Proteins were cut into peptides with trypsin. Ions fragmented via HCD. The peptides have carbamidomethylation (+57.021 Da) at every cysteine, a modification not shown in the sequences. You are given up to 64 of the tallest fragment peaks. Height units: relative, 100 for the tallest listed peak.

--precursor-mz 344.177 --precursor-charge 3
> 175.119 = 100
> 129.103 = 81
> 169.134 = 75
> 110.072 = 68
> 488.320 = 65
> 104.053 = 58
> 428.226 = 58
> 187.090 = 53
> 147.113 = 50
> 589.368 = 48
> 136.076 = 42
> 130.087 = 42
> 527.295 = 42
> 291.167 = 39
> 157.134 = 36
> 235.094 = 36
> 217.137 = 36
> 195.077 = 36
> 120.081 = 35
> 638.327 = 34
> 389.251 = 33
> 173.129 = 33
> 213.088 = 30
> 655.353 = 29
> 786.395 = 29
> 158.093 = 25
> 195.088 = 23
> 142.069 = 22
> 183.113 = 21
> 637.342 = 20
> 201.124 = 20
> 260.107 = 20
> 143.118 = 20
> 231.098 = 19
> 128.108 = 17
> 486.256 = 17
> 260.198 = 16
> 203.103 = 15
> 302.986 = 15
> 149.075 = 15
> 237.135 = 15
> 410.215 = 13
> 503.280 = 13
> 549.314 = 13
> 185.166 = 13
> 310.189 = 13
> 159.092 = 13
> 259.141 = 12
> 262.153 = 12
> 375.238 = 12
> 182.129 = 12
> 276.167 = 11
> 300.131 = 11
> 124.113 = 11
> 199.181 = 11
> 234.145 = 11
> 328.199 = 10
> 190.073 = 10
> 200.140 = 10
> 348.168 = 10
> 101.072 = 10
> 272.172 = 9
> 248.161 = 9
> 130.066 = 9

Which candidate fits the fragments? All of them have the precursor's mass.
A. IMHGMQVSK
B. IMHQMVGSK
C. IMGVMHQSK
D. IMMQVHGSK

It is D, IMMQVHGSK. How many b and y ions match? 3 for A, 4 for B, 3 for C and 7 for D.

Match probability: 99%
Peak assignments: 129.103 -> y1-H2O, 110.072 -> imm. H, 104.053 -> imm. M, 428.226 -> y4, 147.113 -> y1, 130.087 -> y1-NH3, 527.295 -> y5, 291.167 -> y3, 217.137 -> a2, 638.327 -> y6-NH3, 655.353 -> y6, 786.395 -> y7, 637.342 -> y6-H2O, 410.215 -> y4-H2O, 234.145 -> y2, 101.072 -> imm. Q